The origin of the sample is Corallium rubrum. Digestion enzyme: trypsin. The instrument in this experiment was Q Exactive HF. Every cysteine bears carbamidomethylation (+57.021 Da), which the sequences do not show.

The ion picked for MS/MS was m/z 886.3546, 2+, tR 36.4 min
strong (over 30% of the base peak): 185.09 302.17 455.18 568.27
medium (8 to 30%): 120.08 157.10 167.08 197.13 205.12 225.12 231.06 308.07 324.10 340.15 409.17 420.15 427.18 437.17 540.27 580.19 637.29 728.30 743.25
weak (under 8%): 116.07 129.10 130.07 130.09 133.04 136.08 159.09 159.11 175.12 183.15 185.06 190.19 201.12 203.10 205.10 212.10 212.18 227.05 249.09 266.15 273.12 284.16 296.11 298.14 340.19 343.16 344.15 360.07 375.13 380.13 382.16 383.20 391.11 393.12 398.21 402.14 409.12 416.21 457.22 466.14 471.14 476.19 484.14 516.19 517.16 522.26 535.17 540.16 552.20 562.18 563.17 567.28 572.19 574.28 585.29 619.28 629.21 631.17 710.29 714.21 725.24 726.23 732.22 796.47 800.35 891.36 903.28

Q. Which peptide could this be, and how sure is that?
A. (pyro)-QLDDLCYCM(ox)TGNPSV 99%

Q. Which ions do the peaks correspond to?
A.
133.04	imm. C(cam)
136.08	imm. Y
157.10	PS-CO internal
167.08	PS-H2O internal
185.09	PS internal
197.13	a2
205.12	y2
212.10	NP internal
225.12	b2
231.06	DD internal
249.09	M(ox)T internal
273.12	TGN internal
284.16	y3-H2O
296.11	CY-CO internal
302.17	y3
308.07	CM(ox) internal
324.10	CY internal
340.15	b3
344.15	LDD internal
391.11	CM(ox)T-H2O internal
398.21	y4-H2O
409.12	CM(ox)T internal
416.21	y4
420.15	M(ox)TGN internal
427.18	a4
437.17	b4-H2O
455.18	b4
466.14	CM(ox)TG internal
471.14	YCM(ox) internal
484.14	CYC internal
540.27	a5
568.27	b5
572.19	YCM(ox)T internal
574.28	y6
631.17	CYCM(ox) internal
710.29	b6-H2O
728.30	b6
891.36	b7

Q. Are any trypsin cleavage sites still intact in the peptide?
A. No, none.